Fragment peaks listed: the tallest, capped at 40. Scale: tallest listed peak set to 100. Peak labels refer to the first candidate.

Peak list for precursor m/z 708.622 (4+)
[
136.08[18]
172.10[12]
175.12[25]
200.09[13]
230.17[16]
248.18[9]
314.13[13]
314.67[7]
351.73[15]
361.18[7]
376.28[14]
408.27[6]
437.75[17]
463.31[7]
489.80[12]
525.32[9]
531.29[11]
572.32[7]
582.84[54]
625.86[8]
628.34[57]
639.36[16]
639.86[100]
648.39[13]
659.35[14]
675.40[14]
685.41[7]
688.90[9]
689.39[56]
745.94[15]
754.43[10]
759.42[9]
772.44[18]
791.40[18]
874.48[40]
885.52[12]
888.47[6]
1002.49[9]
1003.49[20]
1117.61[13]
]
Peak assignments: 639.86 b7(2+), 628.34 y6, 689.39 b8(2+), 582.84 b6(2+), 175.12 y1, 136.08 Imm-Y, 791.40 y7, 230.17 intact tag, 351.73 b2(2+), 745.94 b9(2+), 489.80 b4(2+), 531.29 y5, 525.32 b5(2+), 361.18 y3, 314.67 y6(2+), 408.27 b3(2+)
Call: (+229.16)-K(+229.16)DLYAN(+0.98)NVLSGGTTM(+15.99)YPGIADR
Match probability: 95%
Other contenders: -
Modifications: a TMT 6/10/11-plex tag on the N-terminus, a TMT 6/10/11-plex tag on K1, deamidation on N6 and oxidation on M15
Chemical formula: C118[13C]8H201N29[15N]2O40S
Bonds covered: 13 of 21
Measured neutral mass: 2830.459 Da
Residues the ladder does not order: K1-D2, S10-M15, G18-I19, A20-D21

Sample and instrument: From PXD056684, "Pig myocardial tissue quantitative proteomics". Sample source (organism): Sus scrofa domesticus. Recorded for this sample: strain: Large White; material: myocardial tissue. The protein sample was treated with trypsin for digestion. Data were collected with HCD fragmentation on Orbitrap Fusion.